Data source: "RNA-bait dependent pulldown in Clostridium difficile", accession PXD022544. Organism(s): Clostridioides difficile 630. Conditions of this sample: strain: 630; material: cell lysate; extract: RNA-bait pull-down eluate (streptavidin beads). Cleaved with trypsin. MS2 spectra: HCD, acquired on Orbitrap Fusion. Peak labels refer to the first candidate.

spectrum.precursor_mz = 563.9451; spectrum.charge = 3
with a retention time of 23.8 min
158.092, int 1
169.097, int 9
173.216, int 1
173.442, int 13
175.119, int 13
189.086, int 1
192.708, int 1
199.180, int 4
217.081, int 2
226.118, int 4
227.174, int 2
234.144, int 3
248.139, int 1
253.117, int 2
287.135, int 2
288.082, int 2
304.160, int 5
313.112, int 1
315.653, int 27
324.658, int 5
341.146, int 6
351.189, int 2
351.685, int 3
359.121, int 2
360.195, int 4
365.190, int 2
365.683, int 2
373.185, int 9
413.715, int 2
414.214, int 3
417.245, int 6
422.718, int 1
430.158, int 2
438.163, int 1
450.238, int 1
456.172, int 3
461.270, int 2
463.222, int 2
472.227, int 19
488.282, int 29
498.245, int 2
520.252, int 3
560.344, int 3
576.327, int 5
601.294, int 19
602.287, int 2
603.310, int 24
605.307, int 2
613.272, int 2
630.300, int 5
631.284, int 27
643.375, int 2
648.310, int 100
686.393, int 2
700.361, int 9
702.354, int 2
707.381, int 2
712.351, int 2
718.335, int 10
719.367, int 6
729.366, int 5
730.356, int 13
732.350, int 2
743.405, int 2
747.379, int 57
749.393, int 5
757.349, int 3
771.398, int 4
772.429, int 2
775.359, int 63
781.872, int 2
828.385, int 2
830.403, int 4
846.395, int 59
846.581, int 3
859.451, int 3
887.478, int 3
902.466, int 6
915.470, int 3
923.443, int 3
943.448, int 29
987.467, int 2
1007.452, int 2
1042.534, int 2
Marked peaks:
| m/z | ion |
|---|---|
| 158.092 | y1-NH3+ |
| 169.097 | internal PA |
| 175.119 | y1+ |
| 189.086 | internal TD-CO |
| 217.081 | internal TD |
| 226.118 | internal PAG |
| 248.139 | a2+ |
| 287.135 | y2-NH3+ |
| 288.082 | internal GDD |
| 304.160 | y2+ |
| 315.653 | b5-H2O++ |
| 324.658 | b5++ |
| 341.146 | internal PAGD |
| 359.121 | internal AGDD |
| 365.190 | b6-H2O++ |
| 365.683 | b6-NH3++ |
| 373.185 | internal RTD |
| 413.715 | b7-H2O++ |
| 417.245 | y3+ |
| 422.718 | b7++ |
| 456.172 | internal PAGDD |
| 463.222 | y9-H2O++ |
| 472.227 | y9++ |
| 488.282 | y4+ |
| 520.252 | internal FRTD |
| 603.310 | y5+ |
| 630.300 | b5-H2O+ |
| 631.284 | b5-NH3+ |
| 648.310 | b5+ |
| 718.335 | y6+ |
| 729.366 | b6-H2O+ |
| 730.356 | b6-NH3+ |
| 747.379 | b6+ |
| 757.349 | y7-H2O+ |
| 775.359 | y7+ |
| 828.385 | y8-H2O+ |
| 846.395 | y8+ |
| 887.478 | a8+ |
| 915.470 | b8+ |
| 943.448 | y9+ |
Suggested sequence: QFRTDVPAGDDALER, very strong, 99%
Modified residues: none | Formula: C71H112N22O26 | Bonds covered: 10 of 14 | From protein: (R)-2-hydroxyisocaproyl-CoA dehydratase beta subunit (hadC, Q5U923) | Protein positions: 266-280 | Measured neutral mass: 1688.813 Da | Stretches of unproven order: Q1-D5